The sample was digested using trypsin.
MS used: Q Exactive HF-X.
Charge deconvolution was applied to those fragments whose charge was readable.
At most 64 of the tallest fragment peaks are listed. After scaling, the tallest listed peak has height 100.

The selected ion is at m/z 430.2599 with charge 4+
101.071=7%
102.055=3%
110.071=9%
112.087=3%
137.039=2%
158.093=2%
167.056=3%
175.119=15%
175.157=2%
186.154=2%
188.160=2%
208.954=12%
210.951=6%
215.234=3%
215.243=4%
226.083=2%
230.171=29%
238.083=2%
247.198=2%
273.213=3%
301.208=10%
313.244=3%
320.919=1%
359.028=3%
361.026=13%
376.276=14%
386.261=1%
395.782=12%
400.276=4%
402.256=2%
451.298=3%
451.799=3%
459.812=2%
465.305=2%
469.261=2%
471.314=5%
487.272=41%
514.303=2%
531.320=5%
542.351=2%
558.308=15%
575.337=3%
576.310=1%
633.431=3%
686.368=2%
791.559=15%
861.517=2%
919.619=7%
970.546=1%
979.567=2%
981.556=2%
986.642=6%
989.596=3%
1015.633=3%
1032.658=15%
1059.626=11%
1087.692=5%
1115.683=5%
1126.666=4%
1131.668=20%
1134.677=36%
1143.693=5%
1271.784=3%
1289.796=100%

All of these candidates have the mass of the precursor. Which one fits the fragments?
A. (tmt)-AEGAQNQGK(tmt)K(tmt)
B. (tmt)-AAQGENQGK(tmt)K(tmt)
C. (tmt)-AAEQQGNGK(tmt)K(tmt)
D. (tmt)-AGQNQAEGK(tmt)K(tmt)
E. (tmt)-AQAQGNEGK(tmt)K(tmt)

Final answer: A, (tmt)-AEGAQNQGK(tmt)K(tmt).

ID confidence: 99%
Interpreted peaks:
- 376.276: y1
- 395.782: y3^2+
- 459.812: y4^2+
- 1032.658: y5
- 301.208: b1
- 487.272: b3
- 558.308: b4
- 686.368: b5
- 451.298: y4-NH3^2+
- 1015.633: y5-NH3
- 1143.693: y6-NH3
- 469.261: b3-H2O
- 273.213: a1
- 402.256: a2
- 101.071: immonium Q
- 102.055: immonium E
- 230.171: cleaved tag
- 451.799: y4-NH3^2+ 13C